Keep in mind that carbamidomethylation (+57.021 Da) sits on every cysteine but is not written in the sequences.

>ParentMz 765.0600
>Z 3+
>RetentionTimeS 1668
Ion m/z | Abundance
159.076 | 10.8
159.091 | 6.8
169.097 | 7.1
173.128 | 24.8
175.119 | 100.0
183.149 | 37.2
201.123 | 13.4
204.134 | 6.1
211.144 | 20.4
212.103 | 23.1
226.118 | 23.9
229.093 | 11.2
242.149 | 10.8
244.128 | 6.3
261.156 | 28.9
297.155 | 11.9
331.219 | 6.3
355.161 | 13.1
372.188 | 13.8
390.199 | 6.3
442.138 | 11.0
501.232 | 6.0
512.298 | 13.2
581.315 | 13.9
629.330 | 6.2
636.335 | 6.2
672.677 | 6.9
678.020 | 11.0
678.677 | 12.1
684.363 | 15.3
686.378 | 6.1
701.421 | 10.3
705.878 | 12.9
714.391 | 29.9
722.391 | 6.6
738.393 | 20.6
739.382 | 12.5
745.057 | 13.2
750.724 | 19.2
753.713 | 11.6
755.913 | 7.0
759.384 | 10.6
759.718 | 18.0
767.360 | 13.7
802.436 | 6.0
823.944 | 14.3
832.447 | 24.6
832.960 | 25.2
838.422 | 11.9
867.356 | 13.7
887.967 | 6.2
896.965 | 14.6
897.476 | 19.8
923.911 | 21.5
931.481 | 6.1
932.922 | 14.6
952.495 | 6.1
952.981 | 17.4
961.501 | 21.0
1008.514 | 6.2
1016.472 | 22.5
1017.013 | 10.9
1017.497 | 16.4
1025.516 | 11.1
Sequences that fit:
1) (+43.01)-SLQEEHVAVAQLREEAERR (probable, 90%)
Elemental formula: C94H157N33O34
Precursor mass error: +0.5 ppm
Share of listed intensity explained: 40%
Backbone bonds with an ion: 8 of 18
Protein match: Plectin (PLEC, Q15149)
Location: 1732-1750
Species: Homo sapiens
Precursor neutral mass: 2292.158 Da
Stretches of unproven order: S1-L2, H6-V7, A8-V9, A10-E17
Interpreted peaks: y1 +R at 175.119 | y2 +R at 331.219 | y10^2+ at 629.330 | y12^2+ +AV at 714.391 | y14^2+ +HV at 832.447 | y15^2+ +E at 896.965 | y16^2+ +E at 961.501 | y17^2+ +Q at 1025.516 | b2 +(+43.01)-SL at 244.128 | b3 +Q at 372.188 | b4 +E at 501.232 | y12-NH3^2+ at 705.878 | y14-NH3^2+ at 823.944 | y15-H2O^2+ at 887.967 | y16-H2O^2+ at 952.495 | y16-NH3^2+ at 952.981 | y17-NH3^2+ at 1017.013 | b2-H2O at 226.118 | b3-NH3 at 355.161 | p-NH3^3+ at 759.384 | AVA internal at 242.149 | p-NH3^3+ isotope at 759.718

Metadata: Sample origin: Homo sapiens. Sample conditions: material: lung tissue; clinical group: lung squamous cell carcinoma tumor; method: label-free LC-MS/MS, Q Exactive, basic reversed-phase fractionation; fraction: bRPLC fraction 08. Proteolysis was carried out with trypsin. Ion dissociation was performed by HCD.